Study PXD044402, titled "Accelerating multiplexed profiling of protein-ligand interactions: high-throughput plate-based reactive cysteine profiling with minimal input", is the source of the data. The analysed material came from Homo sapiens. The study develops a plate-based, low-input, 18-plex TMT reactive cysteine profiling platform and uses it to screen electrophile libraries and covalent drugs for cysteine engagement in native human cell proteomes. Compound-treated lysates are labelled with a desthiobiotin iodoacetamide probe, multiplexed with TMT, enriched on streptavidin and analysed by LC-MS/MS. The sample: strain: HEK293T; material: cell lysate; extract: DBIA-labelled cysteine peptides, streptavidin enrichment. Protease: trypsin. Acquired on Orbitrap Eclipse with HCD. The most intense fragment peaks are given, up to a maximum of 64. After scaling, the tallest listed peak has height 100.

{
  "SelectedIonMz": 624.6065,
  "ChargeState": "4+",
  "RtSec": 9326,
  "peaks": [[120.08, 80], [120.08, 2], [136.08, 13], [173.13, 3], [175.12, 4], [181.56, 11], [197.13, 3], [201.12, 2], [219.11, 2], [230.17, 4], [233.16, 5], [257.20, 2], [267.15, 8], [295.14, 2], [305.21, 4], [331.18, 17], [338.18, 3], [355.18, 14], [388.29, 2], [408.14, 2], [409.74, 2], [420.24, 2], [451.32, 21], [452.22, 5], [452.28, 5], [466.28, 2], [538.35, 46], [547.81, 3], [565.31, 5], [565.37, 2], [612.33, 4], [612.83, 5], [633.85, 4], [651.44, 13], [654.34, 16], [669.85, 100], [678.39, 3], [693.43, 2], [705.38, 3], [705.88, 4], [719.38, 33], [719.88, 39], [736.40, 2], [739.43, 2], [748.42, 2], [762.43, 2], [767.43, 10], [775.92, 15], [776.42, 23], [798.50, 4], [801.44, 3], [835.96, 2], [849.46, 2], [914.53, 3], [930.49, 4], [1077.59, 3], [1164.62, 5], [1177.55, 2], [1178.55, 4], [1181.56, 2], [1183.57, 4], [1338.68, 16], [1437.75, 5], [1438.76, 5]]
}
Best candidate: [TMTpro]-DRLEIYEDVLFFLSK[TMTpro] [0.99]
Modified residues: a TMTpro tag on the N-terminus and a TMTpro tag on K15
Molecular formula: C105[13C]14H185N21[15N]4O32
Calculated monoisotopic mass: 2494.3969 Da
Error: +0.0 ppm
Explained intensity: 74%
Bonds covered: 12 of 14
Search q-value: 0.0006
Source protein: Pre-mRNA-processing factor 40 homolog A (PRPF40A, O75400)
Species: Homo sapiens
Stretches of unproven order: R2-E4
Explained peaks:
imm F 120.08
imm Y 136.08
internal LS-CO 173.13
internal LS 201.12
internal FF-CO 267.15
internal FF 295.14
cleaved tag 305.21
internal YED 408.14
b_4++ 409.74
b_1 420.24
y_1 451.32
b_5++ 466.28
y_2 538.35
b_6++ 547.81
b_7++ 612.33
b_7++ iso1 612.83
y_3 651.44
b_8++ 669.85
b_9++ 719.38
b_9++ iso1 719.88
b_10++ 775.92
b_10++ iso1 776.42
y_4 798.50
b_4-NH3 801.44
b_11++ 849.46
b_5-NH3 914.53
b_6-NH3 1077.59
b_8 1338.68
b_9 1437.75
b_9 iso1 1438.76